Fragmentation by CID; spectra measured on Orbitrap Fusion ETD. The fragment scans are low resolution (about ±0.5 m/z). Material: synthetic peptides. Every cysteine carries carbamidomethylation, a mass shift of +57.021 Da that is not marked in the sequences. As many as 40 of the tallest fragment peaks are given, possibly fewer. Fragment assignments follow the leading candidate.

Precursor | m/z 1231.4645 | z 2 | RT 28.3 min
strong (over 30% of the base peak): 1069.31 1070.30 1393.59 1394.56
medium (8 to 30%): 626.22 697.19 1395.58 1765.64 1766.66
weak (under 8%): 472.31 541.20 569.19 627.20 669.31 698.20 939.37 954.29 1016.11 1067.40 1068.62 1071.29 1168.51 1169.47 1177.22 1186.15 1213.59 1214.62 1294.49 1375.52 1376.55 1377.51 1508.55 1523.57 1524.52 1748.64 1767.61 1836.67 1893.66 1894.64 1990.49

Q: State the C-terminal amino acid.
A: R, that is, arginine.

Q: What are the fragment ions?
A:
| m/z | ion |
|---|---|
| 1393.59 | y_12 |
| 1069.31 | b_9 |
| 1394.56 | y_12 M+1 |
| 1070.30 | b_9 M+1 |
| 697.19 | b_6 |
| 1765.64 | y_15 |
| 1766.66 | y_15 M+1 |
| 626.22 | b_5 |
| 698.20 | b_6 M+1 |
| 1067.40 | y_9 |
| 939.37 | y_7 |
| 1168.51 | y_10 |
| 569.19 | b_4 |
| 669.31 | a_6 |
| 1893.66 | y_17 |
| 1376.55 | y_12-NH3 |
| 541.20 | a_4 |
| 472.31 | y_4 |
| 1894.64 | y_17 M+1 |
| 1375.52 | y_12-H2O |
| 627.20 | b_5 M+1 |
| 1169.47 | y_10 M+1 |
| 1508.55 | y_13 |
| 1294.49 | b_11 |
| 1836.67 | y_16 |
| 954.29 | b_8 |
| 1016.11 | y_18++ |
| 1523.57 | b_14 |
| 1748.64 | y_15-NH3 |
| 1524.52 | b_14 M+1 |

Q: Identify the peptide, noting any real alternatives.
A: CQ(-nh3)CHGAPCDPQTGACFCPAER
Chance of being right: 0.90

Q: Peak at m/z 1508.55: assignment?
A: Assignment for m/z 1508.55: y_13, i.e. the last 13 residues (DPQTGACFCPAER), charge 1+.

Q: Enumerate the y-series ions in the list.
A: y4, y7, y9, y10, y12, y13, y15, y16, y17 and y18.